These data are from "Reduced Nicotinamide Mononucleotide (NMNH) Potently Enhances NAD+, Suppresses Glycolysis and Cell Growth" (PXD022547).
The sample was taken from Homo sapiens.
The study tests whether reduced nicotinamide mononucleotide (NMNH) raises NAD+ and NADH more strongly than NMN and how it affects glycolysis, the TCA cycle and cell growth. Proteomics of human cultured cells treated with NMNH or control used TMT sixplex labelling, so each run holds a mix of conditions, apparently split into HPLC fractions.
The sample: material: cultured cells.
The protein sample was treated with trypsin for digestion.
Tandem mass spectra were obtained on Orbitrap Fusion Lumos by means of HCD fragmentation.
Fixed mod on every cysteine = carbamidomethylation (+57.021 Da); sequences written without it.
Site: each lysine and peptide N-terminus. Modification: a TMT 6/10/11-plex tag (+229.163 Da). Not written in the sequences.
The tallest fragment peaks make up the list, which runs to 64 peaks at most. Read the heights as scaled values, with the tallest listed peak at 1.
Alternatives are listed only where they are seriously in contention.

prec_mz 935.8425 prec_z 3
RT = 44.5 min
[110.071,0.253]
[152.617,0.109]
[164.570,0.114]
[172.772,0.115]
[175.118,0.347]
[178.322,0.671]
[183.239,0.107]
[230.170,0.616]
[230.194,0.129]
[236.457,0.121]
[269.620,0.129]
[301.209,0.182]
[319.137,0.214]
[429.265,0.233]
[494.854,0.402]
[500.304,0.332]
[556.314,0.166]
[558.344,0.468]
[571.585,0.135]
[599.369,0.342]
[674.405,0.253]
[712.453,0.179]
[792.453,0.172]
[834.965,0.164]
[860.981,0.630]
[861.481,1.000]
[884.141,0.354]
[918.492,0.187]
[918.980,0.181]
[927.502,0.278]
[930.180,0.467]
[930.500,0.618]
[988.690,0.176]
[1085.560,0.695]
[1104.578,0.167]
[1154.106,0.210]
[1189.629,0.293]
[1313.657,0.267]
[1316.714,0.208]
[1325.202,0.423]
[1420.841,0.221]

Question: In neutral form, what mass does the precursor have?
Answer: 2804.506 Da, the result of (m/z minus 1.00728) times 3.

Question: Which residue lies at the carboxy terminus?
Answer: Arginine (R)

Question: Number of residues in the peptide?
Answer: It has 18 residues.

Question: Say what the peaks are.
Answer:
mz,ion
175.118,y1
988.690,y4
494.854,y4(2+)
1420.841,y8
792.453,y9(2+)
860.981,y10(2+)
918.492,y11(2+)
301.209,b1
429.265,b2
500.304,b3
599.369,b4
712.453,b5
1085.560,b8
110.071,H immonium
230.170,cleaved tag
861.481,y10(2+) M+1

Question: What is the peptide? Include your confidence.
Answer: AQAVLEEDHYGMEDVKKR
Estimated probability: 0.99
Alternatives: n/a

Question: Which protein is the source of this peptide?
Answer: Lon protease homolog, mitochondrial (LONP1, P36776), residues 483 to 500.

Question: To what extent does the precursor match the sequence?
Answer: That is an error of -1.5 ppm, since the calculated m/z is 935.8439.

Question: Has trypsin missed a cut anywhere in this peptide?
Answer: 2 altogether: after K16 and K17.